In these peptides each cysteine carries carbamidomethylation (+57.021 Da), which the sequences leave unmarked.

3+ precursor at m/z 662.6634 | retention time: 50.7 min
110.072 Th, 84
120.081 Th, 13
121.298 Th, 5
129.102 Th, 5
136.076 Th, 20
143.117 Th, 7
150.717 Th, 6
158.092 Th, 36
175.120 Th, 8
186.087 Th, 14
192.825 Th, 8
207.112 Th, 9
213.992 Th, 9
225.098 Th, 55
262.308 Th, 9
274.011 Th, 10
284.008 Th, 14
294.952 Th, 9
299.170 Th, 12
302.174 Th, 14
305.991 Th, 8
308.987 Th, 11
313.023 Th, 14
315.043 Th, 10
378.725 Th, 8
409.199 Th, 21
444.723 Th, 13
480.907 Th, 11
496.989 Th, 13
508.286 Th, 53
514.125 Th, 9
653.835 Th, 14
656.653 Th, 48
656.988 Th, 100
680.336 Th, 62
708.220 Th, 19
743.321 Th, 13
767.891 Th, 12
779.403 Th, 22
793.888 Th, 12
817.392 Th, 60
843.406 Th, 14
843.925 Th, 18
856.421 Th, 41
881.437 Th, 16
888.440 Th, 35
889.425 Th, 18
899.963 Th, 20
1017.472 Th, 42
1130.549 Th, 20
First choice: HSFEELLLEAHGDYGLR, very high
Modified residues: none
Chemical formula: C89H132N24O28
Monoisotopic mass: 1984.9643 Da
Precursor error: +2.1 ppm
Explained intensity: 68%
Protein match: RWD domain-containing protein 2A (RWDD2A, Q9UIY3)
Precursor neutral mass: 1984.968 Da
Labelled peaks:
  656.988 precursor-NH3^3
  110.072 immonium H
  680.336 y6
  817.392 y7
  225.098 b2
  508.286 y4
  656.653 precursor-H2O^3
  1017.472 y9
  856.421 b7
  158.092 y1-NH3
  888.440 y8
  409.199 y7^2
  1130.549 y10
  136.076 immonium Y
  881.437 y15^2
  653.835 b11^2
  444.723 y8^2
  743.321 b6
  120.081 immonium F
  175.120 y1

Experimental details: Species of origin: Homo sapiens. Precursor fragmentation: HCD.